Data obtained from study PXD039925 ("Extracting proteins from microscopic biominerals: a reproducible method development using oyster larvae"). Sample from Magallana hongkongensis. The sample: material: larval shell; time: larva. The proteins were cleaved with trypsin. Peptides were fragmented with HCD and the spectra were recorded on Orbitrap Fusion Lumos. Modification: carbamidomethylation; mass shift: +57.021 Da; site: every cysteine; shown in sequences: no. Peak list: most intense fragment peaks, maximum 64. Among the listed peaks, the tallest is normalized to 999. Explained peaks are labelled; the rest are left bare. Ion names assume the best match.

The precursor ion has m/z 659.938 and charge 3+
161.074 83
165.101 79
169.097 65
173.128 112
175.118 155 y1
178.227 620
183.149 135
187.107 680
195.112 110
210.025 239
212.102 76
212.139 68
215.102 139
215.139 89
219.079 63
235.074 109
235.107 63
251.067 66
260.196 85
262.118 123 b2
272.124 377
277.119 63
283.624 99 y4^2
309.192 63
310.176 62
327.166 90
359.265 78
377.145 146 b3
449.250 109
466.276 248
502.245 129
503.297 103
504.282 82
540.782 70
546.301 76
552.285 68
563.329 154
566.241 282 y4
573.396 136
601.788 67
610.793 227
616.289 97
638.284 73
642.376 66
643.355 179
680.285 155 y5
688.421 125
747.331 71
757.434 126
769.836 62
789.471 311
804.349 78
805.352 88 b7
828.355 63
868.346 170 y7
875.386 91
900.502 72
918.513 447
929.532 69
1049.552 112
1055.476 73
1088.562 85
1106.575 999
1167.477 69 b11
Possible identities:
1. FNDPLSMSM(ox)AGMNPM(diox)MR (prob. 20%)
2. FNDPLSMSM(ox)AGMNPMM(diox)R (prob. 15%)
These differ only in where the modification sits.
Observed mass: 1976.792 Da